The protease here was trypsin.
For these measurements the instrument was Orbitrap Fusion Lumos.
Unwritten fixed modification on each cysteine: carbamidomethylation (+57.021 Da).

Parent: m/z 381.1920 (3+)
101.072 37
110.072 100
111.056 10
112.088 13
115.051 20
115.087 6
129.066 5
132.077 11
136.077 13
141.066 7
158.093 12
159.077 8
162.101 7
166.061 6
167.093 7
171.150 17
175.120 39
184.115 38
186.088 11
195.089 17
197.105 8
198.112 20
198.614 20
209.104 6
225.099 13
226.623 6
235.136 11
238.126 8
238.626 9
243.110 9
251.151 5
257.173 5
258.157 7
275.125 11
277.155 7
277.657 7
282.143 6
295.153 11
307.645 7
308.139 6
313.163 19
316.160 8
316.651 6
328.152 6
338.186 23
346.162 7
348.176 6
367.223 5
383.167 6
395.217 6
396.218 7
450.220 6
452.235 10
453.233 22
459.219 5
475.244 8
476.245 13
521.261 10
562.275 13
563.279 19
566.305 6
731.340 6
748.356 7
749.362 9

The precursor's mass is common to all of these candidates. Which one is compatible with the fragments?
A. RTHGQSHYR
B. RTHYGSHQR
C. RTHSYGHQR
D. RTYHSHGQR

RTHGQSHYR (A).

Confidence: almost certain
Fragment matches: y1 175.120, y2 338.186, y3 475.244, y3²⁺ 238.126, y4 562.275, b2 258.157, b3 395.217, b3²⁺ 198.112, b4 452.235, b4²⁺ 226.623, y1-NH3 158.093, b5-NH3²⁺ 282.143, a3 367.223, imm(Q) 101.072, imm(H) 110.072, imm(R-NH3) 112.088, imm(Y) 136.077